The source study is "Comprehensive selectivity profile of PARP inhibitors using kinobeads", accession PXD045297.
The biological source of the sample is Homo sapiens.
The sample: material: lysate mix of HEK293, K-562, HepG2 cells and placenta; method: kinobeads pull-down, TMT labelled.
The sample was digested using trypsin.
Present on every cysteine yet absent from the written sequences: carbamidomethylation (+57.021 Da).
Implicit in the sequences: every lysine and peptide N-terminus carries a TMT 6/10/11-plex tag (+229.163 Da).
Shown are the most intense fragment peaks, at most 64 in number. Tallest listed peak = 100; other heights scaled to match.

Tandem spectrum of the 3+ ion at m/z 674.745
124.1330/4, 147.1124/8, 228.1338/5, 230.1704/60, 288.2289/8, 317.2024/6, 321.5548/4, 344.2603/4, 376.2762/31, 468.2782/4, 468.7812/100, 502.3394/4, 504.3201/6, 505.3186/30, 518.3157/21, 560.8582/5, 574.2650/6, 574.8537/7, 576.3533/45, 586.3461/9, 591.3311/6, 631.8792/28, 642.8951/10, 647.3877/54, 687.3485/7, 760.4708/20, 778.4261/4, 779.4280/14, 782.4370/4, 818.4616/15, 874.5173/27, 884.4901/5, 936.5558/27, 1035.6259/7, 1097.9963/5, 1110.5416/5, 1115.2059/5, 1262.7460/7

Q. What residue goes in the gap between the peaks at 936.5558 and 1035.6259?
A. Gap 99.0701: valine (V), residue mass 99.0684.

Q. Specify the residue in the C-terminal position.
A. K, that is, lysine.

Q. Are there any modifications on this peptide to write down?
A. Modifications to report: none.

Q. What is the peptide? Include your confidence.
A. SKFDVINLAAEK
How sure: confident

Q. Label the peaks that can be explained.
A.
ion	m/z
y1	376.2762
y2	505.3186
y3	576.3533
y4	647.3877
y5	760.4708
y6	874.5173
b1	317.2024
b4	936.5558
b4(2+)	468.7812
b5	1035.6259
b5(2+)	518.3157
b6(2+)	574.8537
b7	1262.7460
b7(2+)	631.8792
int. IN	228.1338
tag ion	230.1704

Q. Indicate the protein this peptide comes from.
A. 5'-AMP-activated protein kinase subunit gamma-1 (PRKAG1, P54619), residues 242 to 253; it is shared, with other genes numbering 1.